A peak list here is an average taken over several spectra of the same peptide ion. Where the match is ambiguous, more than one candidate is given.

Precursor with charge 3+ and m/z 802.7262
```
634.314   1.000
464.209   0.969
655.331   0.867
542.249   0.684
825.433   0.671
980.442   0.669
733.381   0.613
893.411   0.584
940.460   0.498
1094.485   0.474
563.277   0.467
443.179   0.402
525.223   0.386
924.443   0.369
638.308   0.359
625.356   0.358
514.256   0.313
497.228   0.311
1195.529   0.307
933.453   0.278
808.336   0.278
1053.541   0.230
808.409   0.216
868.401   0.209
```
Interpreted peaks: y(4) (464.209), y(5) (563.277), y(6) (634.314), y(7) (733.381), y(8) (893.411), y(9) (980.442), y(10) (1094.485), y(11) (1195.529), b(5) (443.179), b(6) (542.249), b(7) (655.331), b(9) (825.433), b(10) (940.460), b(11) (1053.541), y(18)-NH3 2+ (924.443), b(6)-NH3 (525.223), b(7)-NH3 (638.308), b(9)-NH3 (808.409), a(6) (514.256)
Best hit: AAGNEVIGIDLGTTNSC[+57.0215]VAVMEGK
Probability correct: 99%
Modified residues: carbamidomethylation on C17
Elemental formula: C99H168N28O37S2
Stretches of unproven order: A1-E5, G8-I9, G12-T13, M21-K24

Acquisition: The sample derives from Zea mays. Fragmentation technique: CID.